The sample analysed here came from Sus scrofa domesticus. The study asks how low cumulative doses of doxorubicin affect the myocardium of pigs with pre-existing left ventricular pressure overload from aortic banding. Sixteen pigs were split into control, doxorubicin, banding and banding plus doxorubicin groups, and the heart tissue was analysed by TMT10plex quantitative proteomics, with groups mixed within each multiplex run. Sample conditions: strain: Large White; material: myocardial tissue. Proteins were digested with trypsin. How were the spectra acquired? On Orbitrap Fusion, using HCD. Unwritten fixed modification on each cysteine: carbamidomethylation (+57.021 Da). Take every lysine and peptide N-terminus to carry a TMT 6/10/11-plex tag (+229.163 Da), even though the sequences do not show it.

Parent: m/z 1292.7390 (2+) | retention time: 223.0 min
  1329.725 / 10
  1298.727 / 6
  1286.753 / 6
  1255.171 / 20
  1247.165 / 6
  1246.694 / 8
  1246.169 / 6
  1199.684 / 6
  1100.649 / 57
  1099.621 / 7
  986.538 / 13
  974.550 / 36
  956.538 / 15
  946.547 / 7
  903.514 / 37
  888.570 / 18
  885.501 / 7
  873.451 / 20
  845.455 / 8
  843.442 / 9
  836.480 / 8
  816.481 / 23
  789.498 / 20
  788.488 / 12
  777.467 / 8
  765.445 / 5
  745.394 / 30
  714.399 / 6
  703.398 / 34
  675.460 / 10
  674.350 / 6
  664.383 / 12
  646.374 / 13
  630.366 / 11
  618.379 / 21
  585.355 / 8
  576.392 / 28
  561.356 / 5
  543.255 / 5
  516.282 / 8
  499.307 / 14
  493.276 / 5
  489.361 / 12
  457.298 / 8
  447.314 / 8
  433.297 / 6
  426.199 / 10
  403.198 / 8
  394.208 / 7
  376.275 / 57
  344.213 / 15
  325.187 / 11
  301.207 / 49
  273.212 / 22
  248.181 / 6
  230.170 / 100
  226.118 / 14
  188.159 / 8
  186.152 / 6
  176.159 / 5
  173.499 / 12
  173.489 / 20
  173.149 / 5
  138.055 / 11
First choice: APTFGISAPQVSVPDVNVSLK - 0.99
Precursor mass error: -1.7 ppm
Cleavages seen: 15 of 20
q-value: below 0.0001
Neutral mass: 2583.463 Da
Residues the ladder does not order: P2-T3, P9-V11, S12-V13, P14-D15
Ion assignments:
376.275 → y1
489.361 → y2
576.392 → y3
675.460 → y4
789.498 → y5
888.570 → y6
1100.649 → y8
1286.753 → y10
301.207 → b1
499.307 → b3
646.374 → b4
703.398 → b5
816.481 → b6
903.514 → b7
974.550 → b8
1298.727 → b11
885.501 → b7-H2O
956.538 → b8-H2O
273.212 → a1
618.379 → a4
788.488 → a6
226.118 → internal PQ
325.187 → internal PQV
403.198 → internal PTFG
426.199 → internal PDVN
516.282 → internal PTFGI
230.170 → cleaved tag